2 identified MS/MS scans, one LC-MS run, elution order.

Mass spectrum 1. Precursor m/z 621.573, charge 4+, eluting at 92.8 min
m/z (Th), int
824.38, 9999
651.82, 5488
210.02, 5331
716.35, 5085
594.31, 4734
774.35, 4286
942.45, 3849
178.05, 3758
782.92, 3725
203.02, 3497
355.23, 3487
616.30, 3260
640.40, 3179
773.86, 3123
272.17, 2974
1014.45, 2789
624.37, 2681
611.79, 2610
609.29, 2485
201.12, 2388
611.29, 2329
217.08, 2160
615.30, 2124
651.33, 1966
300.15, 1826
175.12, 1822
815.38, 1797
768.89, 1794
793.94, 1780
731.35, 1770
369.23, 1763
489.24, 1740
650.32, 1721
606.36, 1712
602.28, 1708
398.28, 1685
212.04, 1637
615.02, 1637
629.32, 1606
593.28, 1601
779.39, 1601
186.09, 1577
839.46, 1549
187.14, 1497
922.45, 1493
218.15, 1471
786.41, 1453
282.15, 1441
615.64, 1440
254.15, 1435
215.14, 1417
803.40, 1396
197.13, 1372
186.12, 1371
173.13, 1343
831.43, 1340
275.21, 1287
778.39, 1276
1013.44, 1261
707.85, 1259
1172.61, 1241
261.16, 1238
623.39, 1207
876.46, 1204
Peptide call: ELKVGIPVTDEN[Deamidated]GNRLGESANAAK
ID confidence: good
Other contenders: nothing close
Monoisotopic mass: 2482.2663 Da
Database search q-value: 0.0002
From protein: Sideroflexin-1 (SFXN1, Q9H9B4)
Location: 200-223
Taxon: Homo sapiens
Order not fixed by the main ion series: E1-I6, G13-A22, A23-K24
Marked peaks:
824.38,y16²⁺
651.82,y13²⁺
716.35,y14²⁺
594.31,y12²⁺
640.40,b6
773.86,y15²⁺
201.12,y2-NH3
615.30,y18³⁺
300.15,int. LGE
815.38,y16-H2O²⁺
369.23,b7²⁺
398.28,int. LKVG
922.45,y18²⁺
218.15,y2
282.15,int. LGE-H2O
215.14,a2

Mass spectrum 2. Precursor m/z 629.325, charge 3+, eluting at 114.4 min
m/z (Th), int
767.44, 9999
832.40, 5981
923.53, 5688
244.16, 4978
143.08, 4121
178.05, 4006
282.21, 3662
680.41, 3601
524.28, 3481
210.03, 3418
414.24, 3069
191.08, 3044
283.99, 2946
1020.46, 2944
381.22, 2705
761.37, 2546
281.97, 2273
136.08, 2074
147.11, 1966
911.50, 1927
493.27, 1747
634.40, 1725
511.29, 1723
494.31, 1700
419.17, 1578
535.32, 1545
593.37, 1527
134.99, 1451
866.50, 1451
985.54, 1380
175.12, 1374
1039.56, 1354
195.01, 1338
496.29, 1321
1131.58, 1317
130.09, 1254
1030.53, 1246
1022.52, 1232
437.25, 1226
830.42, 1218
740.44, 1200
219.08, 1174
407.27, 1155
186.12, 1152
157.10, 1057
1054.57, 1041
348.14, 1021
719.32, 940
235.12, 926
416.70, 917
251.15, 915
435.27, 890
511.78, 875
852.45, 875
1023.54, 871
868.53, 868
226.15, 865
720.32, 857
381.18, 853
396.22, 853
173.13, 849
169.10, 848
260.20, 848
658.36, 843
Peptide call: DGKLPFCAMGVSSVIHPK
ID confidence: firm
Other contenders: nothing close
Monoisotopic mass: 1884.9590 Da
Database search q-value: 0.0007
From protein: Oxygen-dependent coproporphyrinogen-III oxidase, mitochondrial (CPOX, P36551)
Location: 233-250
Taxon: Homo sapiens
Order not fixed by the main ion series: D1-L4
Marked peaks:
767.44,y7
832.40,b8
923.53,y9
244.16,y2
680.41,y6
414.24,b4
1020.46,b10
381.22,y3
761.37,b7
147.11,y1
493.27,b5-H2O
511.29,b5
494.31,y4
419.17,int. PFCA
593.37,y5
866.50,y8
130.09,y1-NH3
437.25,int. SVIH
186.12,int. GK
157.10,int. GV
1054.57,y10
348.14,int. PFC
235.12,int. HP
416.70,b8²⁺
251.15,int. IH
226.15,y2-H2O
381.18,b7²⁺
396.22,b4-H2O
658.36,b6

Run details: The study's record names Homo sapiens and Mus musculus. Enzymatic digestion was performed using trypsin. Instrument: Q Exactive.